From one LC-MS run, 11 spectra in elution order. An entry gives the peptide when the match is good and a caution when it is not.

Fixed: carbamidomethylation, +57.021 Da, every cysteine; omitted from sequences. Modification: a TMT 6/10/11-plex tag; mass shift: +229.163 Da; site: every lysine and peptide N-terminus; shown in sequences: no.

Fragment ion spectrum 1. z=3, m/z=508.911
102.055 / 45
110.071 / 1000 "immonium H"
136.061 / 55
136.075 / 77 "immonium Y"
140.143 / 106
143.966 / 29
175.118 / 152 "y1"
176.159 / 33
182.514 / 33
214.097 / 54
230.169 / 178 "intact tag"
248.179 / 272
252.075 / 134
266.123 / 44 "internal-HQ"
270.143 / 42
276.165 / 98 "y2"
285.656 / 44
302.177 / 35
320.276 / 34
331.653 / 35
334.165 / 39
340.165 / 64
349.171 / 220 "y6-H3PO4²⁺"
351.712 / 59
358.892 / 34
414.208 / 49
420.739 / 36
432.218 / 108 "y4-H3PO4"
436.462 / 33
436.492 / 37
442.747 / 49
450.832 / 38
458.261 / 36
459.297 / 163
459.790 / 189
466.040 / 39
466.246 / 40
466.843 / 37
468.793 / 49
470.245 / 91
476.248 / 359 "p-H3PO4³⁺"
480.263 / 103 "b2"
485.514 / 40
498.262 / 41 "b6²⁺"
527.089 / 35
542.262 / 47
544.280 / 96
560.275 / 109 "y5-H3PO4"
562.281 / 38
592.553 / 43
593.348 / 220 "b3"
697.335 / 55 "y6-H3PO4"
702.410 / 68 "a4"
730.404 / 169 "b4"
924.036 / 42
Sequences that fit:
1. SYLHHQSS(+79.97)TR (toss-up, 60%)
2. SYLHHQS(+79.97)STR (long shot, 35%)
The site of the modification is ambiguous.

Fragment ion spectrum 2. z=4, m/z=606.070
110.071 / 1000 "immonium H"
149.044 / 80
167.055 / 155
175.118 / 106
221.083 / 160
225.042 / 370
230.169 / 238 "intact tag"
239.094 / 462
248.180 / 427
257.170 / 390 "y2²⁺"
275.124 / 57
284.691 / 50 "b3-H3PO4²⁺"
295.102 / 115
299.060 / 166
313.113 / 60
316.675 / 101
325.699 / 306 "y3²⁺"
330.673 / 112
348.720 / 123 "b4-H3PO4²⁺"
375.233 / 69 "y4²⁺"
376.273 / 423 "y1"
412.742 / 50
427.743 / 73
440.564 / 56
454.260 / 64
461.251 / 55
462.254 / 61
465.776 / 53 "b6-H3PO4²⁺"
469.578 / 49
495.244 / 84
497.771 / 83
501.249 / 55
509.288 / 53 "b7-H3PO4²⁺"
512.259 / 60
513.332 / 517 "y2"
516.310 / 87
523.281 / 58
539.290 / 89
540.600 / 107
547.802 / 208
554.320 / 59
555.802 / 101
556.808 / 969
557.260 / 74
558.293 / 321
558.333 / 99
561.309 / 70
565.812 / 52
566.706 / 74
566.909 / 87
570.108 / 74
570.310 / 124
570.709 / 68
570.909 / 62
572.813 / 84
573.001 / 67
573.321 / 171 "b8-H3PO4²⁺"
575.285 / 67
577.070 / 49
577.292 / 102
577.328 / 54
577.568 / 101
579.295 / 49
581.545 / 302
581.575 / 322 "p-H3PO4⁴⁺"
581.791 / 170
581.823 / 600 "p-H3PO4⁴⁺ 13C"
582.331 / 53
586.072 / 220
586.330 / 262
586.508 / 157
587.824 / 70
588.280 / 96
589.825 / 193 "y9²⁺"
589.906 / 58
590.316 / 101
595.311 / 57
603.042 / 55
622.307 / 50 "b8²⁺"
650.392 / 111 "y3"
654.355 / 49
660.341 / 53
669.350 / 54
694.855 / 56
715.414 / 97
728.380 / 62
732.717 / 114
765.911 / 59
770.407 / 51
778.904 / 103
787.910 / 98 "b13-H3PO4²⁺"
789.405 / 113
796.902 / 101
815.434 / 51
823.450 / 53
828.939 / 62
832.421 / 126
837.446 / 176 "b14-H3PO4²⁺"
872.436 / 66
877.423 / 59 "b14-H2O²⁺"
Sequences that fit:
1. RLS(+79.97)QPHSQPGSSTVHHK (near certain, 99%)

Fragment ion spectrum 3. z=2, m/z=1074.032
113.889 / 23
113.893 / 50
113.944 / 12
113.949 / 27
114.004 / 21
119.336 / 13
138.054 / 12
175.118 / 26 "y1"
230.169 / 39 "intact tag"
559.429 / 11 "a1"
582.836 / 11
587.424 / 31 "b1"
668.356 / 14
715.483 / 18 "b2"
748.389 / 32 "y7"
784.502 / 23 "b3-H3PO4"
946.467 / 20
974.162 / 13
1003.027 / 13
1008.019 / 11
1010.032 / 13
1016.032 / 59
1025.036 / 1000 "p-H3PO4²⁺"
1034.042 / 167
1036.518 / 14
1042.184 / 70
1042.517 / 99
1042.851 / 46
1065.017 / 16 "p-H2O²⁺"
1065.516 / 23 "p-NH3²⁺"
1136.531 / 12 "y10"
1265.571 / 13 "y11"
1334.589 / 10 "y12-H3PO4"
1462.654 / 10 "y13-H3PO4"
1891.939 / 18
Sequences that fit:
1. KQS(+79.97)ECVEASSNITR (very likely, 90%)

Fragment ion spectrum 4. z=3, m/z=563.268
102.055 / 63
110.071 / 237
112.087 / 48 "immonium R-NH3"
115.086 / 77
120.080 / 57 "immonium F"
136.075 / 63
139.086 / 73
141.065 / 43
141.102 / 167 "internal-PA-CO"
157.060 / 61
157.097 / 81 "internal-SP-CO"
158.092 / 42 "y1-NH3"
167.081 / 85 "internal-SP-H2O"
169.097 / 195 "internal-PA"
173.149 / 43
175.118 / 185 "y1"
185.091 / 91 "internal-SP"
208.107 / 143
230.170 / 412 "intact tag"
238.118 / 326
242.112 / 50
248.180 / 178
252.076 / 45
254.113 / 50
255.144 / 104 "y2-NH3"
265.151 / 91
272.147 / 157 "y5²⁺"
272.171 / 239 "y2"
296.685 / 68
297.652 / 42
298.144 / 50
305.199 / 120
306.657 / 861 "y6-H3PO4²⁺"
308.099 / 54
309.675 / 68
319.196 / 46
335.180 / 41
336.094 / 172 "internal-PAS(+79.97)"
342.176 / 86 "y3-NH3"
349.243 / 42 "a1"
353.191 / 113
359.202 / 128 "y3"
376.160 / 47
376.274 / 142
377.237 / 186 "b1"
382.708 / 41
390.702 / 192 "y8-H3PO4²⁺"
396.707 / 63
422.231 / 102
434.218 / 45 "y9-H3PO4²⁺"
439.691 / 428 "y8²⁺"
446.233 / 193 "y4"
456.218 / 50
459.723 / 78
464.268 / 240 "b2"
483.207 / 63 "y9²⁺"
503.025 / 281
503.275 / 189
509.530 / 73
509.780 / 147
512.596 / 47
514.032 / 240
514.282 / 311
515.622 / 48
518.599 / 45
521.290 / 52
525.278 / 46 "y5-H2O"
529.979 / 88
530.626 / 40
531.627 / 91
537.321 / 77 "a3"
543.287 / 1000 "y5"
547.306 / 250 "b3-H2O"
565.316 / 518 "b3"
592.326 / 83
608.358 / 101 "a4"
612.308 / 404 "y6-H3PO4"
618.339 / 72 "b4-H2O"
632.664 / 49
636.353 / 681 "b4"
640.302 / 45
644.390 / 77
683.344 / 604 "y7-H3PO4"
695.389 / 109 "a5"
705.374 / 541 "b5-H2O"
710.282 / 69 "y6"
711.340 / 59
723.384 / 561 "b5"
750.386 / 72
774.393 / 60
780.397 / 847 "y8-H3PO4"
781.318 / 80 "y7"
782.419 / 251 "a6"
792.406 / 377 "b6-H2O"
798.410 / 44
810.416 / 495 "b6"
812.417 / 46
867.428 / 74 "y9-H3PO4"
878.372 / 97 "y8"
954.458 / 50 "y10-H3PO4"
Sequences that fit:
1. FSTASSPAS(+79.97)PSSPR (near certain, 99%)

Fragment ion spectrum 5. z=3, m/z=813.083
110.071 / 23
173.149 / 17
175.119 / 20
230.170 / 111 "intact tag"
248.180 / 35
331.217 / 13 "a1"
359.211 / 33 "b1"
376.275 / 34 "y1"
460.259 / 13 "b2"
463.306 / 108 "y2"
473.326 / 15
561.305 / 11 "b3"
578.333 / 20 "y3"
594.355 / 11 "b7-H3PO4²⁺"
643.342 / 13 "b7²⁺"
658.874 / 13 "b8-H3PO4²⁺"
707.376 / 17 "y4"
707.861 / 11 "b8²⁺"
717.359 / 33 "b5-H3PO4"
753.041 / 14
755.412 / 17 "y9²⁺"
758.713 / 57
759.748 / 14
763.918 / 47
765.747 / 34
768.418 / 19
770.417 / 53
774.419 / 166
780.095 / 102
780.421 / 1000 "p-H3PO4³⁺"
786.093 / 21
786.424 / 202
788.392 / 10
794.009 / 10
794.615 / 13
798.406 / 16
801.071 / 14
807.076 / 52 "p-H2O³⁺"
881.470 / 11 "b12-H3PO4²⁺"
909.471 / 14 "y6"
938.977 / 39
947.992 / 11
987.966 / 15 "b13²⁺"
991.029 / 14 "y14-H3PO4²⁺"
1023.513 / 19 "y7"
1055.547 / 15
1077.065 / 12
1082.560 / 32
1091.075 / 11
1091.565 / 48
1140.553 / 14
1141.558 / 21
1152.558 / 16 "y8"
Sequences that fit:
1. ETTS(+79.97)SLKENTTEDSK (toss-up, 40%)
2. ETTSS(+79.97)LKENTTEDSK (long shot, 35%)
3. ETT(+79.97)SSLKENTTEDSK (long shot, 20%)
The site of the modification is ambiguous.

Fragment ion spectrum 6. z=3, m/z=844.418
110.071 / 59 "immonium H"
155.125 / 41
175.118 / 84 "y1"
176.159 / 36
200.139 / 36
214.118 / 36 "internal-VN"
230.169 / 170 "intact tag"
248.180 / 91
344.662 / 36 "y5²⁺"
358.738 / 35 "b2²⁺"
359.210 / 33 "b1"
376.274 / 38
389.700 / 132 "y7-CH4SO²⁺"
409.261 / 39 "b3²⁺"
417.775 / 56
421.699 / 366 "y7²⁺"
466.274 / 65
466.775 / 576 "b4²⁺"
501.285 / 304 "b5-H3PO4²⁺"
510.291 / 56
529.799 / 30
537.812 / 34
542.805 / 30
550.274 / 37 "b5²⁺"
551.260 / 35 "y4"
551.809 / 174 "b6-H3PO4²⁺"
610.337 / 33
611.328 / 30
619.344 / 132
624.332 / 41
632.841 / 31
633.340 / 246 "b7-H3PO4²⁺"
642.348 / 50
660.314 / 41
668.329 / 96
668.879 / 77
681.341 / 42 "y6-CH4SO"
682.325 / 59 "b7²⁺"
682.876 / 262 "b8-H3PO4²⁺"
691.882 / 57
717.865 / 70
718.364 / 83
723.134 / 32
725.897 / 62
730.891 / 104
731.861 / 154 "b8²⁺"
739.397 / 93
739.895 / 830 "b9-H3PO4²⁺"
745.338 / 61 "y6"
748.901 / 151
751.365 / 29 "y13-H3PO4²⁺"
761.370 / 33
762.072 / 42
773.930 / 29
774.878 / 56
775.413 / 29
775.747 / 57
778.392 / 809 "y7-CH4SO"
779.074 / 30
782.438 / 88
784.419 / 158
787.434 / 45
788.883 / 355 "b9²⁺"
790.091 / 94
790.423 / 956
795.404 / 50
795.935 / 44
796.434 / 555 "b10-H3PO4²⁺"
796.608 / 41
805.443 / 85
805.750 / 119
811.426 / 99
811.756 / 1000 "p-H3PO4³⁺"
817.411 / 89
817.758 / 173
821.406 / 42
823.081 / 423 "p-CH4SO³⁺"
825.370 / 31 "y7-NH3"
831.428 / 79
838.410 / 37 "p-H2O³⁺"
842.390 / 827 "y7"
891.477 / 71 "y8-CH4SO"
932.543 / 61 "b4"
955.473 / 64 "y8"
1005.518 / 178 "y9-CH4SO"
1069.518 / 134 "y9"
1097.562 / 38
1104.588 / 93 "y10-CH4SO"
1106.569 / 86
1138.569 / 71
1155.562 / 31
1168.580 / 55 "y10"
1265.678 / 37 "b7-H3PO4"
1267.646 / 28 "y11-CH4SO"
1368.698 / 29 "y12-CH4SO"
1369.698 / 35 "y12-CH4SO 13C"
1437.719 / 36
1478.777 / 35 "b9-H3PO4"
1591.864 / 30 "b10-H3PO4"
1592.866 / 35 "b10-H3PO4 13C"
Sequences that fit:
1. EKTDS(+79.97)TYVNIPGHQM(+15.99)TR (very likely, 95%)

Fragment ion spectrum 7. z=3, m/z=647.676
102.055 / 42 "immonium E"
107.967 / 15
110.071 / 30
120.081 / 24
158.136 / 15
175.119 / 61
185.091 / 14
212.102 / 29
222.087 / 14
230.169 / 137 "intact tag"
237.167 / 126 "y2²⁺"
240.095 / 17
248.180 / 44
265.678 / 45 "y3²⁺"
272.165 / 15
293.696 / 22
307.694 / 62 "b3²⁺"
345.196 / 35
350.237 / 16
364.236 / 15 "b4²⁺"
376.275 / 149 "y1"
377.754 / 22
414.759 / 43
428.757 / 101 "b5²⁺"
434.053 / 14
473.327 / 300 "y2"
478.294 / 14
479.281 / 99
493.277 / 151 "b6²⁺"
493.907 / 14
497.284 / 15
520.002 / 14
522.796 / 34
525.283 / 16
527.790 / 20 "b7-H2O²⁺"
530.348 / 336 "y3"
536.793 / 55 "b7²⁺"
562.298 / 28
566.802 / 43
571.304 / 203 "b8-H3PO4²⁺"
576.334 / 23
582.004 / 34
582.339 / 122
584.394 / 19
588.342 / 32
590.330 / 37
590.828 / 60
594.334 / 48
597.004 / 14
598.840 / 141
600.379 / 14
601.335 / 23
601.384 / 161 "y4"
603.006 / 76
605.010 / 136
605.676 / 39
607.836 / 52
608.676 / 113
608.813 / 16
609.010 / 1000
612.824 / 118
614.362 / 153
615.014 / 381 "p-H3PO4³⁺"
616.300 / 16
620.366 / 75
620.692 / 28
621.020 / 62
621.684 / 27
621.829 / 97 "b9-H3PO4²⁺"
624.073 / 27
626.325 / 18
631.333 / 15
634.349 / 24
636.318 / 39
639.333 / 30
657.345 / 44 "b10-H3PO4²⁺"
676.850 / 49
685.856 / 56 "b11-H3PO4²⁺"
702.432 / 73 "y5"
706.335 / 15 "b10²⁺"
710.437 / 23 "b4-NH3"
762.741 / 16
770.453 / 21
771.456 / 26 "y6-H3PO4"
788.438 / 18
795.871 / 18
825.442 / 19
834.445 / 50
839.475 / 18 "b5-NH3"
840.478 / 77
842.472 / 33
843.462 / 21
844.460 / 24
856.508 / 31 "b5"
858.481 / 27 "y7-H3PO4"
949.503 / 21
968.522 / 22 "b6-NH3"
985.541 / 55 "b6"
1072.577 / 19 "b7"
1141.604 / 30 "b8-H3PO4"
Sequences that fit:
1. RVELEESS(+79.97)TAGPK (very likely, 95%)

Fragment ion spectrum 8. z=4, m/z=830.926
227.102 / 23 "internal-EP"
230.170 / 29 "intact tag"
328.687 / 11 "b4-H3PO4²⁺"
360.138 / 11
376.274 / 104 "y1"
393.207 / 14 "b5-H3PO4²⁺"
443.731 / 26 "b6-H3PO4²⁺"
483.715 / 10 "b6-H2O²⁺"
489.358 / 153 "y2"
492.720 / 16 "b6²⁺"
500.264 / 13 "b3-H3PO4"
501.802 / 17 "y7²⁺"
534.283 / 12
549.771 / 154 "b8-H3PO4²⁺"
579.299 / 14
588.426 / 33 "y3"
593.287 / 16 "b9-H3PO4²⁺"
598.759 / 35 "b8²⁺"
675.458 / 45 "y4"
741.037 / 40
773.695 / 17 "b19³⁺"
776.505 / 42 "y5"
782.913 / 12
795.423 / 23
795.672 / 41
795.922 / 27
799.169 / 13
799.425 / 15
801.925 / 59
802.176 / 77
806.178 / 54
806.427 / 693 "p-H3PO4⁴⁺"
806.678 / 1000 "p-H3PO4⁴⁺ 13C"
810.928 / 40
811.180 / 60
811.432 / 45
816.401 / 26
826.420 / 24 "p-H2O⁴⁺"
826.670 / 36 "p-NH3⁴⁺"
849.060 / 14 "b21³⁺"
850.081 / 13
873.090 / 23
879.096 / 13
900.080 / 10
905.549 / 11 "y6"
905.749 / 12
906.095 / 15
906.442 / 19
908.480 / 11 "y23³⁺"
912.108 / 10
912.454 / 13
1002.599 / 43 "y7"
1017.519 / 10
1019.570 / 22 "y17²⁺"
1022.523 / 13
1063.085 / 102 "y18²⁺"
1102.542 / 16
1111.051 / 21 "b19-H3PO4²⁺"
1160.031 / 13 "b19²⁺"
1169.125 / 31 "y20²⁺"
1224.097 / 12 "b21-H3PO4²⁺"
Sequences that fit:
1. S(+79.97)NSRETPDSPLSPRPSATEPETSVIK (toss-up, 60%)
2. SNS(+79.97)RETPDSPLSPRPSATEPETSVIK (long shot, 35%)
The site of the modification is ambiguous.

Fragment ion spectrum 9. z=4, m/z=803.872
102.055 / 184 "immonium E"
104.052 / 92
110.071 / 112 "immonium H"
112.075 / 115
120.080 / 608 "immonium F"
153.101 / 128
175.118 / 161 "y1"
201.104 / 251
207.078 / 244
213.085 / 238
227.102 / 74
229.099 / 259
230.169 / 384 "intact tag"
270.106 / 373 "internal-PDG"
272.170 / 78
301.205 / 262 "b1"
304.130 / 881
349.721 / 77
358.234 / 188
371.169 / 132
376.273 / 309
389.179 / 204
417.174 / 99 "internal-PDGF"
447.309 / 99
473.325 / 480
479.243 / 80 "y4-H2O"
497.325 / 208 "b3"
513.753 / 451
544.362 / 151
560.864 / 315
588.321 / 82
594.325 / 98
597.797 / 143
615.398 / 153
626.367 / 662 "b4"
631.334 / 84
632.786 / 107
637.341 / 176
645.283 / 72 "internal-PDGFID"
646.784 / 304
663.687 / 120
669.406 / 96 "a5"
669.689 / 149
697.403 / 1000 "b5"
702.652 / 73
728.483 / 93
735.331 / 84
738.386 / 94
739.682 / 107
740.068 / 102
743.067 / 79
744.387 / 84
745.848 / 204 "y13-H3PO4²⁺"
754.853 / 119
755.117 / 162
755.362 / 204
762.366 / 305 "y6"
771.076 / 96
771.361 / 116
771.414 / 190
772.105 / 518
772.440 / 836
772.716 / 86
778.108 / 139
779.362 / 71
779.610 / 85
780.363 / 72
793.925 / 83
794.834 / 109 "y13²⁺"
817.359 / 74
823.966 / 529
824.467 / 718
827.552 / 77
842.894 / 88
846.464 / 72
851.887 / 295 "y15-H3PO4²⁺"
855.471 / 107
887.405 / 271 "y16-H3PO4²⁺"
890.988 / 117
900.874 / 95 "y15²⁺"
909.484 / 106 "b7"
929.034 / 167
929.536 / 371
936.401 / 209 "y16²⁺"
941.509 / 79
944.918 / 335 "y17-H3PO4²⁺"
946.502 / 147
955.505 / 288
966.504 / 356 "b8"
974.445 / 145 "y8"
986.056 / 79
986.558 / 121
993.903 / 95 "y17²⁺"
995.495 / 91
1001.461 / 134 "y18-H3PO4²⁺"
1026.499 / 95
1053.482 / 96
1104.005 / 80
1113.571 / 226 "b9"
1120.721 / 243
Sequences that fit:
1. APVEAPDGFIDAPDGFRSS(+79.97)PDHQQHGR (likely, 70%)
2. APVEAPDGFIDAPDGFRS(+79.97)SPDHQQHGR (long shot, 25%)
The site of the modification is ambiguous.

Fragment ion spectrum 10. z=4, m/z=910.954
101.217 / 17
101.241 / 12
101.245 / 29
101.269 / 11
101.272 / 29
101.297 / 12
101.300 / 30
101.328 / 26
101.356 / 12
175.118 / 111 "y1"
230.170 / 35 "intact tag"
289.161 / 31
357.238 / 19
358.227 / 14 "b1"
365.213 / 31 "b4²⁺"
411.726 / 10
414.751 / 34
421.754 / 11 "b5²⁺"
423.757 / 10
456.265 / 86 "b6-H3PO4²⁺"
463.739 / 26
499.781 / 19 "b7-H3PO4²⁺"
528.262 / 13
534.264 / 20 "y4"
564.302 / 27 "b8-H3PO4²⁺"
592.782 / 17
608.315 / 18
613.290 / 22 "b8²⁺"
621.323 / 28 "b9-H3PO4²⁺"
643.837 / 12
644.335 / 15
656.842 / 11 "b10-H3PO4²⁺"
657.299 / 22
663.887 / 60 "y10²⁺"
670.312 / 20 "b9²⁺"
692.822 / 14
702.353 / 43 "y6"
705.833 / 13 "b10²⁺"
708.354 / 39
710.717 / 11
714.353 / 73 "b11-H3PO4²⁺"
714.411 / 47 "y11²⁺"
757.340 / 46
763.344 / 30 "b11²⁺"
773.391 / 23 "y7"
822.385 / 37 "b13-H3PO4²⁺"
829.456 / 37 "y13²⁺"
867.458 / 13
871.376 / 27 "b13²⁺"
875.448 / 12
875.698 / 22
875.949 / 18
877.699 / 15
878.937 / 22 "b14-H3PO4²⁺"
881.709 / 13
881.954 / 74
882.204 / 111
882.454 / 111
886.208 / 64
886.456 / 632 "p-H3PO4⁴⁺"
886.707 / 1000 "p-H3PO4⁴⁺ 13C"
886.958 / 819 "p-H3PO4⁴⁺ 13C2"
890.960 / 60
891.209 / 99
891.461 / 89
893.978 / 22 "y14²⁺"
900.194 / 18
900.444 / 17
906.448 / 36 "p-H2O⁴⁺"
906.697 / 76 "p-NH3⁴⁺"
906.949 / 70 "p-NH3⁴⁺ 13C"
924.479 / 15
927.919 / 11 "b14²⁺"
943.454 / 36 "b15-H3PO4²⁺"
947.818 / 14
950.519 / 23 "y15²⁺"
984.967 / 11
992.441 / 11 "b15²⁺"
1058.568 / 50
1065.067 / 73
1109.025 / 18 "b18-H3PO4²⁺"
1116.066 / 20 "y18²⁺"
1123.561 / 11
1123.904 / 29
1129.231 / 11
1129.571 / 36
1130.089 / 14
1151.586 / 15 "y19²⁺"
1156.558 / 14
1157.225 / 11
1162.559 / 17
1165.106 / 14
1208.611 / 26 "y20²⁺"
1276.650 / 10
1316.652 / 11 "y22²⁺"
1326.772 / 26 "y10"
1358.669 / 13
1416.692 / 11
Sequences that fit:
1. QSQRLS(+79.97)SENADSEIETETPVKAPAPFDR (very likely, 90%)

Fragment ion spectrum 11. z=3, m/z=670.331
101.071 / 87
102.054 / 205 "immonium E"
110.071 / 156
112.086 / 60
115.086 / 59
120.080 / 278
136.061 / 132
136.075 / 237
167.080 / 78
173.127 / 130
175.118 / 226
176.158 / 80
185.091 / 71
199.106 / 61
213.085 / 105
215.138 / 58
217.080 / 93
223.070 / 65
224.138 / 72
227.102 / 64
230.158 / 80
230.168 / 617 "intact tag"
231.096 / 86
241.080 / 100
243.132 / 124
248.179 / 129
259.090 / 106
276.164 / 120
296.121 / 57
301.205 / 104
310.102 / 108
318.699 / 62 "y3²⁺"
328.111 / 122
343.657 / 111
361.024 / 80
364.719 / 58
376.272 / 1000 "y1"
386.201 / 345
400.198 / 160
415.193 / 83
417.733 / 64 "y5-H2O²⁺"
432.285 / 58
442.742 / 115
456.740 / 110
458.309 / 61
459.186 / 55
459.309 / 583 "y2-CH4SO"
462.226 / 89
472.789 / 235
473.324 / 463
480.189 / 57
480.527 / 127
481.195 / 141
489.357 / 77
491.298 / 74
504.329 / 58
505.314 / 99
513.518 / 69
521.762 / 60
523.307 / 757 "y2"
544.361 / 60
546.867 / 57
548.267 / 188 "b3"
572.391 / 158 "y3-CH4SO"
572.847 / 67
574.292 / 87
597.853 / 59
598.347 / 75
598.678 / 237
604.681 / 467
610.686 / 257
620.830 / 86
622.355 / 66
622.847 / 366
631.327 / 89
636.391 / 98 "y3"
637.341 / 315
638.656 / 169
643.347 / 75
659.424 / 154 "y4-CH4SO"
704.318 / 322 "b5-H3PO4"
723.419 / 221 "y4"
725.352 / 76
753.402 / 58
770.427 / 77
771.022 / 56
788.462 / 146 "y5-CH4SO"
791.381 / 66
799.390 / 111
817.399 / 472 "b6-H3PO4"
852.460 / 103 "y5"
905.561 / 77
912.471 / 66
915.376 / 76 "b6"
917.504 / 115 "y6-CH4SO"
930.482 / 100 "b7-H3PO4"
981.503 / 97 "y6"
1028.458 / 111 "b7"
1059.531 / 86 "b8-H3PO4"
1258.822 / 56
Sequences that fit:
1. GM(+15.99)NS(+79.97)SLIEESIM(+15.99)K (toss-up, 55%)
2. GM(+15.99)NSS(+79.97)LIEESIM(+15.99)K (toss-up, 45%)
The site of the modification is ambiguous.

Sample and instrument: The analysed material came from Danio rerio. The study asks how loss of the fatty acid elongase elovl6 rewires lipid and glucose metabolism in zebrafish liver. Livers of wild-type and elovl6 knockout fish (three fish pooled per sample, three samples per genotype) were analysed by transcriptomics, TMT proteomics and TMT phosphoproteomics. These runs are high-pH fractions of one TMT-labelled, phosphopeptide-enriched pool holding both genotypes. Sample conditions: material: liver; extract: IMAC phosphopeptide enrichment; tmt mix: wild type and elovl6 knockout livers. Protease: trypsin. Mass spectrometer Q Exactive Plus, fragmentation HCD.